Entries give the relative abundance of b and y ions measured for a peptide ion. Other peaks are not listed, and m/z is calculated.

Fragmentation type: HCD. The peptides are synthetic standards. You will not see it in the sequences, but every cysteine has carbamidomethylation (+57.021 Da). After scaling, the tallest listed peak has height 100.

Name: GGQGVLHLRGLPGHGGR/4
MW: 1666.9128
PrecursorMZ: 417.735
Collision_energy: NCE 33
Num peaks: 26
115.050 38 b2
175.119 14 y1
213.614 50 y4^2+
232.140 4 y2
242.125 8 y5^2+
243.109 9 b3
289.162 71 y3
290.651 49 y6^2+
300.130 2 b4
302.839 2 y9^3+
340.533 7 y10^3+
386.220 86 y11^3+
423.914 38 y12^3+
426.221 20 y4
453.754 15 y9^2+
456.937 7 y13^3+
475.944 18 y14^3+
483.242 40 y5
510.297 61 y10^2+
578.826 100 y11^2+
580.295 68 y6
635.368 72 y12^2+
684.902 4 y13^2+
693.379 2 y7
713.413 4 y14^2+
750.401 9 y8

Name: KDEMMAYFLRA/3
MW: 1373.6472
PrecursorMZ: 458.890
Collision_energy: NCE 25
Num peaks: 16
244.129 10 b2
246.156 7 y2
253.658 13 y4^2+
318.130 3 b5^2+
335.190 26 y5^2+
353.649 4 b6^2+
359.240 49 y3
370.708 2 y6^2+
373.172 4 b3
504.212 31 b4
506.309 100 y4
635.253 37 b5
669.372 55 y5
706.290 64 b6
740.409 24 y6
869.353 16 b7

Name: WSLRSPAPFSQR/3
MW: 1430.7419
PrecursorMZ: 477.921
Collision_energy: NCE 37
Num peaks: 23
175.119 26 y1
274.119 2 b2
303.178 5 y2
315.672 1 b5^2+
317.669 20 y5^2+
353.188 1 y6^2+
364.198 2 b6^2+
390.210 40 y3
399.716 1 b7^2+
401.714 1 y7^2+
448.243 1 b8^2+
523.281 4 y9^2+
537.278 63 y4
543.304 7 b4
579.823 14 y10^2+
623.339 72 y11^2+
630.336 8 b5
634.331 100 y5
705.368 7 y6
727.389 2 b6
798.426 19 b7
802.421 15 y7
889.453 12 y8

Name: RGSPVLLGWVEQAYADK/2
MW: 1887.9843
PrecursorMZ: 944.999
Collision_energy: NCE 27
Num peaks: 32
147.113 68 y1
262.140 87 y2
301.162 12 b3
333.177 100 y3
483.780 15 b9^2+
496.240 76 y4
497.283 22 b5
533.314 22 b10^2+
567.277 42 y5
597.835 11 b11^2+
610.367 31 b6
661.864 20 b12^2+
695.336 30 y6
697.383 79 b13^2+
723.451 74 b7
778.915 14 b14^2+
780.473 21 b8
824.378 31 y7
923.447 34 y8
966.552 60 b9
1065.620 63 b10
1109.526 8 y9
1166.548 22 y10
1194.663 60 b11
1279.632 14 y11
1322.722 29 b12
1392.716 14 y12
1393.759 63 b13
1556.822 34 b14
1588.837 9 y14
1627.859 35 b15
1742.886 38 b16

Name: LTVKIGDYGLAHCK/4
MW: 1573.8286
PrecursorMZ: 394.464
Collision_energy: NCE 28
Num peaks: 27
147.113 8 y1
215.139 16 b2
222.605 14 y3^2+
258.123 17 y4^2+
307.143 41 y2
314.665 16 y5^2+
343.176 24 y6^2+
421.217 34 y11^3+
424.708 43 y7^2+
442.302 6 b4
444.202 41 y3
454.240 25 y12^3+
474.263 2 b9^2+
482.221 9 y8^2+
487.922 69 y13^3+
510.732 45 y9^2+
515.240 76 y4
567.274 73 y10^2+
628.324 22 y5
631.322 100 y11^2+
680.856 5 y12^2+
685.345 44 y6
848.408 14 y7
947.520 4 b9
963.435 4 y8
1020.457 19 y9
1133.541 7 y10

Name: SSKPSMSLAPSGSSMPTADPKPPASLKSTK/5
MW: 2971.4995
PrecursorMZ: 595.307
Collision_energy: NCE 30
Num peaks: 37
147.113 10 y1
175.071 5 b2
244.129 1 b5^2+
248.160 3 y2
303.166 7 b3
335.193 12 y3
353.165 6 b7^2+
385.236 31 y11^3+
409.707 9 b8^2+
416.250 6 y8^2+
445.226 9 b9^2+
447.258 3 y13^3+
463.287 4 y4
464.777 100 y9^2+
513.291 49 y15^3+
528.824 3 y10^2+
537.268 2 b11^2+
556.971 5 y16^3+
577.351 82 y11^2+
618.292 9 b6
634.000 3 y19^3+
634.864 5 y12^2+
670.383 11 y13^2+
695.361 82 y21^3+
705.324 28 b7
720.906 14 y14^2+
769.433 84 y15^2+
818.408 31 b8
831.493 9 y8
834.953 8 y16^2+
878.469 9 y17^2+
889.445 34 b9
921.985 5 y18^2+
928.546 47 y9
950.496 14 y19^2+
994.012 14 y20^2+
1153.694 13 y11

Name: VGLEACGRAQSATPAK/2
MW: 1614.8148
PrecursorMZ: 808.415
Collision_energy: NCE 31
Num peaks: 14
147.113 31 y1
218.150 3 y2
270.181 3 b3
315.203 100 y3
416.250 17 y4
609.306 4 y12^2+
673.828 5 y13^2+
730.370 12 y14^2+
735.362 5 b15^2+
758.880 10 y15^2+
1042.510 6 b10
1200.579 19 b12
1301.627 58 b13
1469.717 5 b15